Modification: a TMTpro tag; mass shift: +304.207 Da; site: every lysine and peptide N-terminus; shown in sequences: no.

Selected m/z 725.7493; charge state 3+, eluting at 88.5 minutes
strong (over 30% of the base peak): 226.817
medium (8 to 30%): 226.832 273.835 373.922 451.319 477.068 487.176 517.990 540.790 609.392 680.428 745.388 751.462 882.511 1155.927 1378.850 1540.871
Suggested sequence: IVYAMSELGLNASAK
P(correct): 0.90
Next best: none
Mods: only the fixed ones | Precursor error: -0.3 ppm | Bonds covered: 5 of 14 | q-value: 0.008 | Precursor neutral mass: 2174.226 Da
Peaks accounted for:
680.428 → b3
882.511 → b5
609.392 → y3
451.319 → y1
751.462 → b4

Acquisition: The peptides come from proteins digested with trypsin. The mass spectrometer was Orbitrap Fusion Lumos.